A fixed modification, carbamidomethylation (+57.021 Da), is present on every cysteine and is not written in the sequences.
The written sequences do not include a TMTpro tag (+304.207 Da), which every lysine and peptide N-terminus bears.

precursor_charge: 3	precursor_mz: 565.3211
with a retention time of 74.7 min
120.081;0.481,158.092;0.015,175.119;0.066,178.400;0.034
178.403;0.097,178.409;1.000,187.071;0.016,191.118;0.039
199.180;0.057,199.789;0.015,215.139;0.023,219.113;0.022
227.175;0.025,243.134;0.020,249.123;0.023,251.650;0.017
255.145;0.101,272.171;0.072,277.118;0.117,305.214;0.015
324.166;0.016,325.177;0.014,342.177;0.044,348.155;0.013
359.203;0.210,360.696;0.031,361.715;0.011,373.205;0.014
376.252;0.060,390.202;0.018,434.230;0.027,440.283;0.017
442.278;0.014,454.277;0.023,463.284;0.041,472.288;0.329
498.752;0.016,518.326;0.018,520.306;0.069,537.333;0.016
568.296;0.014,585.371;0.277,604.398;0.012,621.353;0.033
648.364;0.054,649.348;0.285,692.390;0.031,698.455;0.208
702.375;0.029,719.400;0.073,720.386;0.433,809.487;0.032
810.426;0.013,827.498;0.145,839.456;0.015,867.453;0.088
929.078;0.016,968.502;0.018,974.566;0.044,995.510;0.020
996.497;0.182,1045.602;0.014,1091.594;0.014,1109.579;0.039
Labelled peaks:
- y(1), 175.119
- y(2), 272.171
- y(3), 359.203
- y(4), 472.288
- y(5), 585.371
- y(6), 698.455
- y(7), 827.498
- y(8), 974.566
- y(9), 1045.602
- b(1), 376.252
- b(2), 463.284
- b(3), 520.306
- b(4), 649.348
- b(5), 720.386
- b(6), 867.453
- b(7), 996.497
- b(8), 1109.579
- y(1)-NH3, 158.092
- y(2)-NH3, 255.145
- y(3)-NH3, 342.177
- y(4)-H2O, 454.277
- y(7)-H2O, 809.487
- b(5)-H2O, 702.375
- a(4), 621.353
- a(5), 692.390
- a(6), 839.456
- a(7), 968.502
- int GQ[+0.9840], 187.071
- int AF-CO, 191.118
- int LI-CO, 199.180
- int EL-CO, 215.139
- int AF, 219.113
- int LI, 227.175
- int EL, 243.134
- int FE-CO, 249.123
- int FE, 277.118
- int Q[+0.9840]AF, 348.155
- int FEL, 390.202
- imm F, 120.081
- tag ion, 305.214
Best candidate: ASGQ[+0.9840]AFELILSPR (0.99)
Modifications: deamidation on Q4 | Molecular formula: C70[13C]7H125N17[15N]2O23 | Backbone bonds with an ion: 12 of 12 | Source protein: Stathmin (STMN1, P16949) | Protein positions: 15-27 | Protein's organism: Homo sapiens | Residues the ladder does not order: none

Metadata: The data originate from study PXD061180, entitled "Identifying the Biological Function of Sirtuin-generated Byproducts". In terms of species, the sample is from Homo sapiens. Proteins were cut into peptides with trypsin. Setup: Orbitrap Fusion Lumos, HCD.